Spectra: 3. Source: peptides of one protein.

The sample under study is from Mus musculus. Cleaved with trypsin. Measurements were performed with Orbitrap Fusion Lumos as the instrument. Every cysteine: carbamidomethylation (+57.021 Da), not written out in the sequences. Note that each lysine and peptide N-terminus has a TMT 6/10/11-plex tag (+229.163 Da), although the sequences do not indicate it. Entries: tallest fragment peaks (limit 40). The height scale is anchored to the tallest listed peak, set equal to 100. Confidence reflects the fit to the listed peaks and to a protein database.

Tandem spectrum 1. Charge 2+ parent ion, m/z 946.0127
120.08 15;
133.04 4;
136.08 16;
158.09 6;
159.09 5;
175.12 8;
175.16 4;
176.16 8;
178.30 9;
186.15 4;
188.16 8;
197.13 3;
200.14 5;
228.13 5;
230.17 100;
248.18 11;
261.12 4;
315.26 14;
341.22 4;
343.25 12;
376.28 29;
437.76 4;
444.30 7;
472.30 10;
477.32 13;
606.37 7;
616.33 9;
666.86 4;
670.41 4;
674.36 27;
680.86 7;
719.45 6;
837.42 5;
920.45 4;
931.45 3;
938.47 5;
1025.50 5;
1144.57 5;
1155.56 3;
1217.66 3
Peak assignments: y1 376.28, y2 477.32, y3 606.37, y4 719.45, y8 1217.66, b1 343.25, b2 472.30, b4 674.36, b5 837.42, b6 938.47, b7 1025.50, b6-H2O 920.45, a1 315.26, a2 444.30, Imm-F 120.08, Imm-Y 136.08, cleaved tag 230.17
Possible sequences:
1) LESDYTSFLETK (0.99)

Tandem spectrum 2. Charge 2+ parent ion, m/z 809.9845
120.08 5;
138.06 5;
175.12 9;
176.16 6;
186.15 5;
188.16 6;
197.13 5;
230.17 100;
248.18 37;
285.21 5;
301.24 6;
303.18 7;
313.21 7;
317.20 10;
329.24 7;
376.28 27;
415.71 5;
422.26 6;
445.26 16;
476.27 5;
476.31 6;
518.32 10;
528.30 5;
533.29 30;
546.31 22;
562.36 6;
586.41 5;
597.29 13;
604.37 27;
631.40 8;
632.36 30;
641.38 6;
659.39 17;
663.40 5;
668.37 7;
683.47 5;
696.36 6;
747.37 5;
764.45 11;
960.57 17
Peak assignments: y1 376.28, y2 562.36, y3 663.40, y4 764.45, y6 960.57, b1 317.20, b2 445.26, b3 546.31, b4 659.39, b3-H2O 528.30, b4-H2O 641.38, a3 518.32, a4 631.40, cleaved tag 230.17
Possible sequences:
1) SQTLPVTTWK (0.99)

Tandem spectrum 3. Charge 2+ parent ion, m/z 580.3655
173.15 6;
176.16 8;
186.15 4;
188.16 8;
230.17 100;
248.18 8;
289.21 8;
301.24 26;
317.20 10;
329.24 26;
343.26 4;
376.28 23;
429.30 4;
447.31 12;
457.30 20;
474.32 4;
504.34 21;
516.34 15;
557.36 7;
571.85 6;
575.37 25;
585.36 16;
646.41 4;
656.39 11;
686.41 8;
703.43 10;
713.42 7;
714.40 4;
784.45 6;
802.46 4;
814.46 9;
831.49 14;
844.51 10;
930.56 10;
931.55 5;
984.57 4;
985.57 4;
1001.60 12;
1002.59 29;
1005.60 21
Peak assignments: y1 376.28, y2 447.31, y3 504.34, y4 575.37, y5 703.43, y6 831.49, b1 329.24, b2 457.30, b3 585.36, b4 656.39, b5 713.42, b6 784.45, y5-NH3 686.41, y6-NH3 814.46, a1 301.24, a2 429.30, a3 557.36, p-NH3++ 571.85, cleaved tag 230.17
Possible sequences:
1) VQQAGAK (0.99)

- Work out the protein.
  Exocyst complex component 3-like protein 4 (Exoc3l4, Q6DIA2).

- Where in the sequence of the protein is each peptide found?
  SQTLPVTTWK (22-31), VQQAGAK (259-265), LESDYTSFLETK (380-391).

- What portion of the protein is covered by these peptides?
  29 of 721 residues covered (4%).